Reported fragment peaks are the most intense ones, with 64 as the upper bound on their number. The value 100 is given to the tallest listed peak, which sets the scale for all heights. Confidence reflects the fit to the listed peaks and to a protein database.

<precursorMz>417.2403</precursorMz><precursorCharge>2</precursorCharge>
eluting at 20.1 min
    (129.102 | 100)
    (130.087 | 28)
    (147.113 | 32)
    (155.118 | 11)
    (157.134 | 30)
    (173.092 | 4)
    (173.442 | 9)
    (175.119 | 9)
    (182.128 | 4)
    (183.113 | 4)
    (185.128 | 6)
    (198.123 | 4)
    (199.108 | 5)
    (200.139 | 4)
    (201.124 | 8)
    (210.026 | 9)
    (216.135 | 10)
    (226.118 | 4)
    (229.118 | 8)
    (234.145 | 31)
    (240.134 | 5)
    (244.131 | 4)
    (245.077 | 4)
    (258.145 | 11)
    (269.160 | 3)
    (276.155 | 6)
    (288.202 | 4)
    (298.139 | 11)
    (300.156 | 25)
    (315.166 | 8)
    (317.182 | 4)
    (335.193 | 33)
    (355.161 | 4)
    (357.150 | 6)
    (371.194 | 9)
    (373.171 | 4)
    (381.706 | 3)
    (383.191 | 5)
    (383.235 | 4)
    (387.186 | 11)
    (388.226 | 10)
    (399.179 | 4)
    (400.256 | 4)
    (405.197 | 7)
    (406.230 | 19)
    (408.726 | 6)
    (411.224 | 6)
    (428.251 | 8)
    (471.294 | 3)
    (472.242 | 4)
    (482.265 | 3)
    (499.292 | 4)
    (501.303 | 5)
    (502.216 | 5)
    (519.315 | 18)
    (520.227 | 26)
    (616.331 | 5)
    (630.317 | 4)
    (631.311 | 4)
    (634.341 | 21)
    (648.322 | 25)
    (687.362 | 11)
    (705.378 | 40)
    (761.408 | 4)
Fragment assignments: y1-H2O at 129.102, y1-NH3 at 130.087, y1 at 147.113, int. IA-CO at 157.134, int. AT at 173.092, b2-H2O at 182.128, b2-NH3 at 183.113, int. IA at 185.128, b2 at 200.139, int. DI-CO at 201.124, y2-H2O at 216.135, int. DI at 229.118, y2 at 234.145, b3-NH3 at 298.139, int. ADI at 300.156, b3 at 315.166, y3-H2O at 317.182, y3 at 335.193, int. ADIA at 371.194, a4 at 400.256, y4 at 406.230, prec-NH3++ at 408.726, b4-NH3 at 411.224, b4 at 428.251, a5 at 471.294, b5-NH3 at 482.265, b5 at 499.292, y5-H2O at 501.303, y5 at 519.315, y6-H2O at 616.331, y6 at 634.341, b7 at 687.362, y7 at 705.378
Possible identities: {"KADIATSK": "near certain"}
Monoisotopic mass: 832.4654 Da
Matched intensity: 70%
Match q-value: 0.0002
Protein match: Wings apart-like protein homolog (Wapl, Q65Z40)
Precursor neutral mass: 832.466 Da

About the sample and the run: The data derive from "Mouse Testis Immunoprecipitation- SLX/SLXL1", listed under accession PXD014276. organism=Mus musculus. Experimental condition: material: testis lysate; treatment: SLX/SLXL1 antibody immunoprecipitation. Enzymatic digestion was performed using trypsin. Fragmentation mode: HCD.